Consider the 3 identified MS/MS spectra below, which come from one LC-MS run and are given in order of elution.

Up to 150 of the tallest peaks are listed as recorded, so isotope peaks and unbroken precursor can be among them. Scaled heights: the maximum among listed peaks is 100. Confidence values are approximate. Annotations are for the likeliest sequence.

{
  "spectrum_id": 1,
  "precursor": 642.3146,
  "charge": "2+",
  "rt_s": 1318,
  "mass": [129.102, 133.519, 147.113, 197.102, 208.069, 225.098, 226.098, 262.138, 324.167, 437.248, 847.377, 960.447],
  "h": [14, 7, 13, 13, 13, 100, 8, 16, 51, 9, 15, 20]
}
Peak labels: 147.113 is y1 +K | 262.138 is y2 +D | 847.377 is y8 | 960.447 is y9 +I | 225.098 is b2 +SH | 324.167 is b3 +V | 437.248 is b4 +I | 129.102 is y1-H2O | 197.102 is a2
Rank 1: SHVIGQDDAVDK
P(correct): 90%

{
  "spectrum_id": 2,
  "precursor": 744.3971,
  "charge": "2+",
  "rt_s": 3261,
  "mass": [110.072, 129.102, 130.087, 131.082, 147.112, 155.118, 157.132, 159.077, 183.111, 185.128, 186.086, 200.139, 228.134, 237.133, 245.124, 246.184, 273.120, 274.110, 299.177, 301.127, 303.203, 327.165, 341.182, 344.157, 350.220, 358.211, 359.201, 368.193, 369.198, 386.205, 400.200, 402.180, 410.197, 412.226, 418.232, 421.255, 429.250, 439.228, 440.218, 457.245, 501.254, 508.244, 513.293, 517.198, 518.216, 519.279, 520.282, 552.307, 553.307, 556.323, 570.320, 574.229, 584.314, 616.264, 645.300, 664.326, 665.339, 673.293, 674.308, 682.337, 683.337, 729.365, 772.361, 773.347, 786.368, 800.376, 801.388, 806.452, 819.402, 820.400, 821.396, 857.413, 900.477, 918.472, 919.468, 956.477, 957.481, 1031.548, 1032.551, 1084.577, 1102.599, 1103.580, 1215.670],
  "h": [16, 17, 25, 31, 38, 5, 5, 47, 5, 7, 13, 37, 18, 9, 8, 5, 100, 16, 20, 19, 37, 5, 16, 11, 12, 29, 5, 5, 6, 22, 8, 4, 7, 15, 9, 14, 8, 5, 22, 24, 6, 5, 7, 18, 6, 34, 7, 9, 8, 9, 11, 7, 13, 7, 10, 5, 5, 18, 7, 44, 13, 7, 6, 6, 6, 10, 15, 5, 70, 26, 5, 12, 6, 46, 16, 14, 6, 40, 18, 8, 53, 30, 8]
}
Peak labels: 147.112 is y1 +K | 246.184 is y2 +V | 303.203 is y3 +G | 418.232 is y4 +D | 519.279 is y5 +T | 682.337 is y6 +Y | 819.402 is y7 +H | 410.197 is y7^2+ | 918.472 is y8 +V | 1031.548 is y9 +L | 1102.599 is y10 +A | 1215.670 is y11 +I | 159.077 is b2 +SA | 273.120 is b3 +N | 386.205 is b4 +I | 457.245 is b5 +A | 570.320 is b6 +L | 806.452 is b8 +VH | 129.102 is y1-H2O | 130.087 is y1-NH3 | 664.326 is y6-H2O | 801.388 is y7-H2O | 1084.577 is y10-H2O | 368.193 is b4-H2O | 439.228 is b5-H2O | 440.218 is b5-NH3 | 552.307 is b6-H2O | 131.082 is a2 | 245.124 is a3 | 358.211 is a4 | 429.250 is a5 | 157.132 is int IA-CO | 185.128 is int IA | 186.086 is int AN | 200.139 is int NI-CO | 228.134 is int NI | 237.133 is int VH | 350.220 is int LVH | 400.200 is int VHY | 402.180 is int HYT | 421.255 is int ALVH | 110.072 is imm H | 520.282 is y5 isotope | 683.337 is y6 isotope | 820.400 is y7 isotope | 919.468 is y8 isotope | 1032.551 is y9 isotope
Rank 1: SANIALVHYTDGVK
P(correct): 99%

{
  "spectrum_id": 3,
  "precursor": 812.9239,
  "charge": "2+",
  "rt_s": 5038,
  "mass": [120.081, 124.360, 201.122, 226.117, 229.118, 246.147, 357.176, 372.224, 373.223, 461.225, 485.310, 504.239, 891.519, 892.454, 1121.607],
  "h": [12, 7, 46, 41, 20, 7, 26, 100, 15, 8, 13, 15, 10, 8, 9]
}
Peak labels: 372.224 is y3 +PQK | 485.310 is y4 +I | 1121.607 is y10 | 229.118 is b2 +DL | 357.176 is b3 +Q | 504.239 is b4 +F | 201.122 is a2 | 226.117 is int PQ | 120.081 is imm F
Rank 1: DLQFMVFSATIPQK
P(correct): 90%

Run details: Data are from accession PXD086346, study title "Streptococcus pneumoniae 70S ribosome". Derived from Streptococcus pneumoniae TIGR4. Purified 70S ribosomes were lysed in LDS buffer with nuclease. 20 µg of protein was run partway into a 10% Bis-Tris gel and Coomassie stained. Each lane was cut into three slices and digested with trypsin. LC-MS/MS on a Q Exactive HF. Sample details: strain: TIGR4; material: purified 70S ribosome; extract: in-gel trypsin digest, three gel slices. Peptides were generated by digestion with trypsin. The instrument used was Q Exactive HF.